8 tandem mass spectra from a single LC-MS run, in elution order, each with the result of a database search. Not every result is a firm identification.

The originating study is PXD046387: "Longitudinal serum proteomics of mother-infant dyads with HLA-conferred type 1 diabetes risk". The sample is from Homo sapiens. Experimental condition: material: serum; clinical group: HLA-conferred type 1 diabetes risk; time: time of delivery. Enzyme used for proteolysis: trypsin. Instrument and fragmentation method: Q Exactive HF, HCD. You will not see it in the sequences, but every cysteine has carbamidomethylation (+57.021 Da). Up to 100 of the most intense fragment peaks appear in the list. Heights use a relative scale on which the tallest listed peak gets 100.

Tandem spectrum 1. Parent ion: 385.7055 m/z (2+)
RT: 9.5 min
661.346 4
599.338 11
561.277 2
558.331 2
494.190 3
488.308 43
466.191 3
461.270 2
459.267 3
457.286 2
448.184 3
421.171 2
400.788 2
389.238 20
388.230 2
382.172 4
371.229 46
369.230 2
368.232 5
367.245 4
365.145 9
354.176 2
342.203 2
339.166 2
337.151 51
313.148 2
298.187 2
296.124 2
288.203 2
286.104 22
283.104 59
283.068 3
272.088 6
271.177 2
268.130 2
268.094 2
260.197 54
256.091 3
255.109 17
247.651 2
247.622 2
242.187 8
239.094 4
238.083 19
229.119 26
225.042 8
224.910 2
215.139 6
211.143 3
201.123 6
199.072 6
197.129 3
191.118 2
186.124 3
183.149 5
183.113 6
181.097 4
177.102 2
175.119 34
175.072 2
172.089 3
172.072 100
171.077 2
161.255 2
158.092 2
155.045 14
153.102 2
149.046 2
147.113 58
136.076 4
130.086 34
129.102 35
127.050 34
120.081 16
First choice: NGQ(-17.03)VEIK, about even, 45%; or N(-17.03)GQVEIK, less likely, 25%
Localization is not certain.
Annotation, taking the likeliest candidate:
mz,ion
147.11,y1
260.20,y2
389.24,y3
488.31,y4
599.34,y5
172.07,b2
283.10,b3
382.17,b4
129.10,y1-H2O
130.09,y1-NH3
242.19,y2-H2O
371.23,y3-H2O
155.05,b2-NH3
365.15,b4-NH3
494.19,b5-NH3
255.11,a3
354.18,a4
201.12,internal-VE-CO
229.12,internal-VE
268.13,internal-GQ(-17.03)V
342.20,internal-VEI

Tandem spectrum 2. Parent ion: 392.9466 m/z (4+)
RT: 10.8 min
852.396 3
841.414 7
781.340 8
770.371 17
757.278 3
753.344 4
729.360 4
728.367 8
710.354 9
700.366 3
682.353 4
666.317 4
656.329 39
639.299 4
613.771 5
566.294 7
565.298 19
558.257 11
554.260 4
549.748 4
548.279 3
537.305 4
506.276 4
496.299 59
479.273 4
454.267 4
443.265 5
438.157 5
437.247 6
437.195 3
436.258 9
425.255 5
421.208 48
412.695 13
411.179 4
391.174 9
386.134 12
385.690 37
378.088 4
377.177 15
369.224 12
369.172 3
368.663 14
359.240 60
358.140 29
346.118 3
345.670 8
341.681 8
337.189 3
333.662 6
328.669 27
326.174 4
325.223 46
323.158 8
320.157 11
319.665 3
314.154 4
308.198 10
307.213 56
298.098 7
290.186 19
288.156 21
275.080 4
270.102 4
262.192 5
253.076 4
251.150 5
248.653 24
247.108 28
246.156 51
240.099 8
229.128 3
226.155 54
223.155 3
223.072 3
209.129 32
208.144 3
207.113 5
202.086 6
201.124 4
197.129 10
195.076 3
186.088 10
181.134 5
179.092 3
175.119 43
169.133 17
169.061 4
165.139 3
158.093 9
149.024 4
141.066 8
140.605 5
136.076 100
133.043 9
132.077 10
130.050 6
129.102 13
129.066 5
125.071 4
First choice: KPVEE(-18.01)YANCHLAR, highly likely, 85%
Cleavages seen: 11 of 12
Annotation:
mz,ion
175.12,y1
246.16,y2
359.24,y3
496.30,y4
248.65,y4++
656.33,y5
328.67,y5++
770.37,y6
385.69,y6++
841.41,y7
421.21,y7++
558.26,y9++
226.16,b2
325.22,b3
454.27,b4
565.30,b5
728.37,b6
158.09,y1-NH3
229.13,y2-NH3
479.27,y4-NH3
639.30,y5-NH3
320.16,y5-NH3++
753.34,y6-NH3
377.18,y6-NH3++
412.70,y7-NH3++
549.75,y9-NH3++
613.77,y10-H2O++
208.14,b2-H2O
209.13,b2-NH3
307.21,b3-H2O
308.20,b3-NH3
436.26,b4-H2O
710.35,b6-H2O
537.31,a5
700.37,a6
169.13,internal-PV-CO
186.09,internal-AN
197.13,internal-PV
223.16,internal-HL-CO
251.15,internal-HL
270.10,internal-CH-CO
275.08,internal-NC
298.10,internal-CH
326.17,internal-PVE
346.12,internal-ANC
411.18,internal-CHL
133.04,imm C(cam)
136.08,imm Y

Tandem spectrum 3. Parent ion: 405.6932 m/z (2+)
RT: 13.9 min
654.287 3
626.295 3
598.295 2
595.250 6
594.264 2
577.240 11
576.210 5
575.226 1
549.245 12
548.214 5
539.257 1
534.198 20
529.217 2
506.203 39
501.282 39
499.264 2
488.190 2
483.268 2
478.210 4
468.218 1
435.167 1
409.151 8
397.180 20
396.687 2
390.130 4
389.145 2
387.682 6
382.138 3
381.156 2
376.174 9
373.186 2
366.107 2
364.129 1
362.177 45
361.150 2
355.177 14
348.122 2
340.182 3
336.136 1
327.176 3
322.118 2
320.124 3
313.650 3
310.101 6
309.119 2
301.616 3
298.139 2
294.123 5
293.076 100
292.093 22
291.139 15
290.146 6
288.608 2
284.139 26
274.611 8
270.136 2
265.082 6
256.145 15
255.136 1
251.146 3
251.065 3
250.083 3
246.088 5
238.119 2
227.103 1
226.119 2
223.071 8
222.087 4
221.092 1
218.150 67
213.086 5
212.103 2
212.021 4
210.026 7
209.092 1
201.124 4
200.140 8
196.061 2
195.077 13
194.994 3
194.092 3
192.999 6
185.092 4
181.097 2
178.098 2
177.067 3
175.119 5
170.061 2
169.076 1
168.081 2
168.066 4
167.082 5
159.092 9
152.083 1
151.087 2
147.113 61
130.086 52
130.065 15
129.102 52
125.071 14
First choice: N(-17.03)PDPWAK, less likely, 35%
Annotation:
mz,ion
147.11,y1
218.15,y2
501.28,y4
251.15,y4++
195.08,b2
310.10,b3
129.10,y1-H2O
130.09,y1-NH3
200.14,y2-H2O
201.12,y2-NH3
598.30,y5-H2O
177.07,b2-H2O
292.09,b3-H2O
293.08,b3-NH3
389.15,b4-H2O
390.13,b4-NH3
575.23,b5-H2O
576.21,b5-NH3
167.08,a2
396.69,prec-H2O++
397.18,prec-NH3++
185.09,internal-PD-CO
213.09,internal-PD
256.15,internal-PW-CO
284.14,internal-PW
355.18,internal-PWA
159.09,imm W

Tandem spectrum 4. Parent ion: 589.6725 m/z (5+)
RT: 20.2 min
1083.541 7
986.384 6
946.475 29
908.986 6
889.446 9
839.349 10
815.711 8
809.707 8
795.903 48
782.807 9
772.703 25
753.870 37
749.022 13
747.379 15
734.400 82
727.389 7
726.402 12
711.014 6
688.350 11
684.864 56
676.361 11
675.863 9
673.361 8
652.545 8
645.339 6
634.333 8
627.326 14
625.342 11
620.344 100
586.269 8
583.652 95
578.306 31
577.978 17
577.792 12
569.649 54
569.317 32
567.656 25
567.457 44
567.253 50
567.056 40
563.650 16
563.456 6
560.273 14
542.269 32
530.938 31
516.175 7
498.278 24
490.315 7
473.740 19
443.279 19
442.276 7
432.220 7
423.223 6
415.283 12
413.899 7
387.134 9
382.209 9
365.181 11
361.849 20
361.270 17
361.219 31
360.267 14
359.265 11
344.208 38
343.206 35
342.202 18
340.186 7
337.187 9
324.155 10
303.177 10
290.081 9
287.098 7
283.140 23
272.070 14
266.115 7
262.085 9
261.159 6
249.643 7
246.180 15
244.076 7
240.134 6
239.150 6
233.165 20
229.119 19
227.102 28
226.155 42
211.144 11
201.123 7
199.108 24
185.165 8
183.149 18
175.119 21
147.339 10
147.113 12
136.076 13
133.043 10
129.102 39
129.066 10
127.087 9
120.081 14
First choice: LPECEAD(-18.01)DGCPKPPEIAHGYVEHSVR, less likely, 35%; or LPECEADD(-18.01)GCPKPPEIAHGYVEHSVR, less likely, 35%; or LPECE(-18.01)ADDGCPKPPEIAHGYVEHSVR, less likely, 10%
Localization is not certain.
Annotation, taking the likeliest candidate:
mz,ion
175.12,y1
361.22,y3
498.28,y4
249.64,y4++
627.33,y5
889.45,y7
946.48,y8
473.74,y8++
1083.54,y9
542.27,y9++
361.85,y9+++
577.79,y10++
634.33,y11++
423.22,y11+++
747.38,y13++
795.90,y14++
530.94,y14+++
749.02,y20+++
772.70,y21+++
815.71,y22+++
567.06,y25^5
211.14,b2
340.19,b3
839.35,b15++
343.21,y3-H2O
183.15,a2
586.27,prec-NH3^5
324.16,internal-PPE
387.13,internal-PEC
516.18,internal-PECE
645.34,internal-PPEIAH
133.04,imm C(cam)
136.08,imm Y
567.25,y25^5 M+1
567.46,y25^5 M+2
567.66,y25^5 M+3

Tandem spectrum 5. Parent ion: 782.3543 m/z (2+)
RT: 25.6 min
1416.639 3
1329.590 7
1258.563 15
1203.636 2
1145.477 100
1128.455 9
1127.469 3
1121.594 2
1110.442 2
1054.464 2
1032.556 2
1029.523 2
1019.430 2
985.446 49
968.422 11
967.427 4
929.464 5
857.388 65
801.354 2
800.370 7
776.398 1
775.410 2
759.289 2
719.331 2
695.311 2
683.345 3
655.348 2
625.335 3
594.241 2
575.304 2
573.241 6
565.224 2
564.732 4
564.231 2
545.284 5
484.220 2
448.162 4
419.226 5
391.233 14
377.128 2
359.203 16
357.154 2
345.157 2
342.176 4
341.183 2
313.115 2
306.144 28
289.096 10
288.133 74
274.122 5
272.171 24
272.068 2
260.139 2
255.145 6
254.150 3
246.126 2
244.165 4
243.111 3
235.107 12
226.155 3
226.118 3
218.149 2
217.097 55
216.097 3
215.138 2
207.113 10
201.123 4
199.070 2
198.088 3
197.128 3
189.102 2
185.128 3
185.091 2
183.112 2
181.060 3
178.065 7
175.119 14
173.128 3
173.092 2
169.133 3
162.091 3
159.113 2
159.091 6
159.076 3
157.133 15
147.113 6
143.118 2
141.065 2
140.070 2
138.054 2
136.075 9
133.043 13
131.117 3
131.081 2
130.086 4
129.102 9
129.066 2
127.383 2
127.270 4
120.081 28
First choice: FSAICQGD(-18.01)GTWSPR, about even, 55%; or FSAICQGDGT(-18.01)WSPR, less likely, 35%
Localization is not certain.
Annotation, taking the likeliest candidate:
mz,ion
175.12,y1
272.17,y2
359.20,y3
545.28,y4
800.37,y7
857.39,y8
985.45,y9
1145.48,y10
573.24,y10++
1258.56,y11
1329.59,y12
1416.64,y13
235.11,b2
306.14,b3
419.23,b4
1019.43,b10
255.15,y2-NH3
342.18,y3-NH3
967.43,y9-H2O
968.42,y9-NH3
484.22,y9-H2O++
1127.47,y10-H2O
1128.46,y10-NH3
564.23,y10-H2O++
564.73,y10-NH3++
217.10,b2-H2O
288.13,b3-H2O
207.11,a2
391.23,a4
131.08,internal-SA-CO
141.07,internal-SA-H2O
157.13,internal-AI-CO
159.08,internal-SA
185.09,internal-SP
185.13,internal-AI
246.13,internal-IC-CO
274.12,internal-IC
289.10,internal-CQ
313.12,internal-GD(-18.01)GT
345.16,internal-AIC
120.08,imm F
133.04,imm C(cam)
159.09,imm W

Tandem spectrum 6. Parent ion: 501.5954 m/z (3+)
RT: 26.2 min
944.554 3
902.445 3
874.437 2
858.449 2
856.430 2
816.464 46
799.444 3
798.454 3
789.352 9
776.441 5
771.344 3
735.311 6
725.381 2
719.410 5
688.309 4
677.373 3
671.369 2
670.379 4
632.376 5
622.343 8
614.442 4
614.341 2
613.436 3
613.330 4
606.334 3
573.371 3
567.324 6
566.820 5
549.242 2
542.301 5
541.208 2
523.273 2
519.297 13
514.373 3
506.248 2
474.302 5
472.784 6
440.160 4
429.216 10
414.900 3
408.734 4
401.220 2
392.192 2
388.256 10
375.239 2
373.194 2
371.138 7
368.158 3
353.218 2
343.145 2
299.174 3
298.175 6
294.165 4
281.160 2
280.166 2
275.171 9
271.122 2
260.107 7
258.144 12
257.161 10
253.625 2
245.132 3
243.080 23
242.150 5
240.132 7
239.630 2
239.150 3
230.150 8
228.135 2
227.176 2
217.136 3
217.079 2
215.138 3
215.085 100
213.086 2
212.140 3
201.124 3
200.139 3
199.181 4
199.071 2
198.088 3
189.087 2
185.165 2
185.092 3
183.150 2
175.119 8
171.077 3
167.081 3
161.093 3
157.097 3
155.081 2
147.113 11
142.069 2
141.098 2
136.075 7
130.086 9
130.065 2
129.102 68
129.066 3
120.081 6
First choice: CVQ(-17.03)STKPSLMIQK, more likely than not, 75%
Annotation:
mz,ion
147.11,y1
275.17,y2
388.26,y3
519.30,y4
632.38,y5
719.41,y6
816.46,y7
408.73,y7++
944.55,y8
472.78,y8++
566.82,y10++
622.34,y11++
260.11,b2
371.14,b3
129.10,y1-H2O
130.09,y1-NH3
257.16,y2-H2O
258.14,y2-NH3
798.45,y7-H2O
799.44,y7-NH3
613.33,y11-H2O++
440.16,b4-H2O
541.21,b5-H2O
343.15,a3
280.17,internal-PSL-H2O
298.18,internal-PSL
429.22,internal-PSLM
542.30,internal-PSLMI
567.32,y10++ M+1

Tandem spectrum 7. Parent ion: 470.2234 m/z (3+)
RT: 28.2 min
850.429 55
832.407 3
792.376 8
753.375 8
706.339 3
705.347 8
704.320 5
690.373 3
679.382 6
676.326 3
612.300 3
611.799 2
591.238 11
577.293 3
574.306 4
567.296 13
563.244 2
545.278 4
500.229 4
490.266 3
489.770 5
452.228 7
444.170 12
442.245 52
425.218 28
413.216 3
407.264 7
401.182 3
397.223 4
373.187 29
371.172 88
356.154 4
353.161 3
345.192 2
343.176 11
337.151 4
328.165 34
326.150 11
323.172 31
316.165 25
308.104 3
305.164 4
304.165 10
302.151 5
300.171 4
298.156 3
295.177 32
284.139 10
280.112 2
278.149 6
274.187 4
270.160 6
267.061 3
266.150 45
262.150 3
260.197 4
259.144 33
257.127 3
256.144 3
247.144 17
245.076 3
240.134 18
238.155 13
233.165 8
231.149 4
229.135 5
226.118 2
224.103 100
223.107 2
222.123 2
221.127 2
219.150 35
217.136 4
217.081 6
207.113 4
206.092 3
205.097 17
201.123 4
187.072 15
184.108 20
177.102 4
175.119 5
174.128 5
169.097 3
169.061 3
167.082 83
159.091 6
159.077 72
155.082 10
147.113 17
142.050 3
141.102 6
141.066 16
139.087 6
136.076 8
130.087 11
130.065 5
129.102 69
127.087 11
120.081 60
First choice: DADEKPWCFIK, almost certain, 99%
Cleavages seen: 8 of 10
Annotation:
mz,ion
147.11,y1
260.20,y2
407.26,y3
567.30,y4
753.38,y5
850.43,y6
489.77,y7++
611.80,y9++
187.07,b2
129.10,y1-H2O
130.09,y1-NH3
545.28,y8-H2O++
169.06,b2-H2O
159.08,a2
444.17,internal-PWC
591.24,internal-PWCF
704.32,internal-PWCFI
120.08,imm F
159.09,imm W
612.30,y9++ M+1

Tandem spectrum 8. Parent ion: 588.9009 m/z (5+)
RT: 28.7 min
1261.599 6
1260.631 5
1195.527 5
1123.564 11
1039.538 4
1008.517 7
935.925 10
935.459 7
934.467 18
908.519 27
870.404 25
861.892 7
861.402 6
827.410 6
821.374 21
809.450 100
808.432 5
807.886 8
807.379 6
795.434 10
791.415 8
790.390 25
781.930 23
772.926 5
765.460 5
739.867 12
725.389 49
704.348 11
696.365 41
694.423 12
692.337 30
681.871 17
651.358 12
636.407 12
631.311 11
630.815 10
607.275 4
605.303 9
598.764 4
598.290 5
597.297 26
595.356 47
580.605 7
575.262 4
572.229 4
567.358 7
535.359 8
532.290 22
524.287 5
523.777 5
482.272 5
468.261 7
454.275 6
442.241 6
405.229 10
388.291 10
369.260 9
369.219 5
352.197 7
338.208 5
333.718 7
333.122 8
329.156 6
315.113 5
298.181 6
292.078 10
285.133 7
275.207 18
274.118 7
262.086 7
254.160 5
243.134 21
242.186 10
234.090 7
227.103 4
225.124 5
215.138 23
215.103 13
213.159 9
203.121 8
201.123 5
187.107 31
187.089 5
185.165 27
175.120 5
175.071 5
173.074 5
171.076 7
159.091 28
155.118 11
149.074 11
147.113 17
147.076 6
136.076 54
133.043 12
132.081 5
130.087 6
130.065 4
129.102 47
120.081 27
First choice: SSQSLVHSDGNTYLSWLQQRPGQPPR selected as M+2, highly likely, 90%
Cleavages seen: 9 of 25
Annotation:
mz,ion
175.12,y1
651.36,y6
468.26,y8++
532.29,y9++
681.87,y11++
725.39,y12++
781.93,y13++
175.07,b2
607.28,b12++
254.16,y2-H2O
352.20,y3-NH3
523.78,y9-NH3++
772.93,y13-H2O++
1195.53,b12-H2O
598.76,b12-NH3++
147.08,a2
136.08,imm Y
159.09,imm W